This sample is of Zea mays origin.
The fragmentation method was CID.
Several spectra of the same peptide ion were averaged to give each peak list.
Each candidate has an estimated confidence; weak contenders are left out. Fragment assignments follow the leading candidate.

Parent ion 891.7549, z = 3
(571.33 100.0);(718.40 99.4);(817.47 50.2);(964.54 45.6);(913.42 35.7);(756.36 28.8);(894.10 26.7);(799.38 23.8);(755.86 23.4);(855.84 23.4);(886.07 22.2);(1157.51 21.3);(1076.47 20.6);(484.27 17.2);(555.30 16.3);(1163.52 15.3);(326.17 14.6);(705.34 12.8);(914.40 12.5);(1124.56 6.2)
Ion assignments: 571.33: y5, 718.40: y6, 817.47: y7, 964.54: y8, 1124.56: y9, 705.34: y12^2, 755.86: y13^2, 484.27: b4, 555.30: b5, 799.38: b7, 913.42: b8, 1076.47: b9, 1163.52: b10, 886.07: parent-17^3, 326.17: internal-PEV, 756.36: y13^2 iso1
Peptide: LQELADENYSTGNNC(cam)FVFPEVVK [99%]
Modifications: carbamidomethylation on C15; Elemental formula: C118H177N29O40S; Residues whose order the peaks leave open: L1-L4, D6-E7, G12-N14, P19-K23